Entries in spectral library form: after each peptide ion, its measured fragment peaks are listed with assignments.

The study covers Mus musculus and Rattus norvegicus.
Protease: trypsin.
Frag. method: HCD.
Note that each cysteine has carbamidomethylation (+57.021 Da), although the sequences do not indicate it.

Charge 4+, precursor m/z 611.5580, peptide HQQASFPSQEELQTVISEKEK
  101.071	157 imm. Q
  110.071	215 imm. H
  120.081	1000 imm. F
  129.102	338 y1-H2O
  136.075	112
  143.118	322
  147.112	178 y1
  171.113	160
  173.128	121
  175.119	98
  187.071	134
  215.138	138 internal EL-CO
  228.134	102
  233.164	297
  243.132	93 internal EL
  244.164	94
  261.159	224
  266.124	167 b2
  267.624	99 b5-H2O++
  357.176	117
  394.182	94 b3
  465.218	116 b4
  523.298	98
  534.240	375 b5-H2O
  552.251	287 b5
  571.234	107 internal PSQEE
  602.818	110
  620.324	295 y5
  666.343	92
  681.307	242 b6-H2O
  699.318	293 b6
  733.405	435 y6
  753.374	354
  824.429	111 y14++
  848.418	149
  866.457	242
  872.948	220 y15++
  933.523	199 y8
  961.500	138
  1052.520	247
Estimated probability: 99%

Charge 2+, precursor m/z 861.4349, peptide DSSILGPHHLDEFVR
  110.071	304 imm. H
  120.081	281 imm. F
  129.102	396
  136.075	235
  138.054	265
  175.119	1000 y1
  185.164	375
  187.144	383
  199.180	243
  201.123	222 internal SI
  204.086	301
  213.160	933
  272.087	587 b3-H2O
  290.098	283 b3
  302.365	383
  326.244	474
  385.170	369 b4-H2O
  526.766	332 y8++
  550.299	709 y4
  575.294	425 y9++
  603.800	617 y10++
  660.345	662 y11++
  665.326	266 y5
  778.406	407 y6
  795.408	223 y14-NH3++
  803.909	236 y14++
  804.417	323 y14++ isotope
  852.433	312 precursor-H2O++
  852.930	492 precursor-NH3++
  915.464	778 y7
  947.477	256
  1039.461	291
  1126.491	417
  1149.574	503 y9
  1172.570	218 b11
  1197.531	334
  1206.600	909 y10
  1284.564	701
  1319.676	410 y11
  1397.645	339
Estimated probability: 99%